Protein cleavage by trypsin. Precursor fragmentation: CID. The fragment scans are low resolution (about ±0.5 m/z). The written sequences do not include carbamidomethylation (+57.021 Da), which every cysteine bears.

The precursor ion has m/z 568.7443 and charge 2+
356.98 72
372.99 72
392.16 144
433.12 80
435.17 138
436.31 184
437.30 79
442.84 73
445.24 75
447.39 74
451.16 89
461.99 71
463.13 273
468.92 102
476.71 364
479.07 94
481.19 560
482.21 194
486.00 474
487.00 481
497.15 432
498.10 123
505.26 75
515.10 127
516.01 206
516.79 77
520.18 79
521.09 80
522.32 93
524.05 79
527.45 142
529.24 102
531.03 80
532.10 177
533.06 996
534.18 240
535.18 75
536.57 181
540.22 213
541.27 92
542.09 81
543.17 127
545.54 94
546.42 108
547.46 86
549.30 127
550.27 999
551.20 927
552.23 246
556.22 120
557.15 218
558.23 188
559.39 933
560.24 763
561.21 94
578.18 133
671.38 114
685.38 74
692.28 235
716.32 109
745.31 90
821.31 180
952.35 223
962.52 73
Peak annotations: 392.16 = y3 +GCR, 521.09 = y4 +E, 578.18 = y5 +G, 692.28 = y6 +N, 821.31 = y7 +E, 952.35 = y8 +M, 476.71 = y8(2+), 445.24 = b4, 745.31 = b7 +NGE, 962.52 = b9 +GC
Possible identities:
1. LAMENGEGCR, very high
Modifications: only the fixed ones
Elemental formula: C43H73N15O17S2
Theoretical neutral mass: 1135.4750 Da
Error: -0.9 ppm
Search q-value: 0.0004